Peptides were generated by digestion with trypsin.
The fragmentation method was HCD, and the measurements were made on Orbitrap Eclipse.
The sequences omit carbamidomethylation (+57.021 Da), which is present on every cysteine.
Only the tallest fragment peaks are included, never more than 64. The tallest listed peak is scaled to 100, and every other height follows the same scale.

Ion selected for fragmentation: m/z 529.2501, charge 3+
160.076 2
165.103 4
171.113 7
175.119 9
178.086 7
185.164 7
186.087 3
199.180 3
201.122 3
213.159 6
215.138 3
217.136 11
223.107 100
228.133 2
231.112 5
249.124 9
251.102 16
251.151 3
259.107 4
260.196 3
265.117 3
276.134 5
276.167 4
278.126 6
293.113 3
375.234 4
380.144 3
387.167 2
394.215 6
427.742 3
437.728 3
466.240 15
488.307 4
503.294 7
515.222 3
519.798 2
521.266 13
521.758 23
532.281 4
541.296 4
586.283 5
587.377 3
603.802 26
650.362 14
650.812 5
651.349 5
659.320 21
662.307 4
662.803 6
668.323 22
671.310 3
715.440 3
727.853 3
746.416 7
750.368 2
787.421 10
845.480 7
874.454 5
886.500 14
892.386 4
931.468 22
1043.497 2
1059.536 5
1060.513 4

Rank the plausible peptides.
1. SYEFQGSHFQVTR: very strong, 99%

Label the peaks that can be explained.
  223.107 a2
  603.802 y10^2
  521.758 y9-17^2
  931.468 y8
  668.323 y11^2
  659.320 y11-18^2
  251.102 b2
  466.240 y8^2
  650.362 y5
  521.266 y9-18^2
  787.421 y6
  175.119 y1
  503.294 y4
  394.215 y6^2
  276.134 internal-FQ
  874.454 y7
  1059.536 y9
  375.234 y3
  276.167 y2
  293.113 internal-YE
  186.087 internal-QG
  437.728 y7^2
  201.122 internal-VT
  265.117 internal-YE-28
  380.144 b3
  228.133 internal-QV

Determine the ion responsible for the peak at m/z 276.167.
m/z 276.167 is y2: the last 2 residues (TR), charge 1+.

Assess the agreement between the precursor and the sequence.
theoretical_mz=529.2513; error=-2.3 ppm.

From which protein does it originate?
Dipeptidyl peptidase 3 (H671_3g10129, A0A061IAX6), residues 261 to 273; it is shared, with other genes numbering 1.

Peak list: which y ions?
y1, y2, y3, y4, y5, y6, y7, y8, y9, y10 and y11.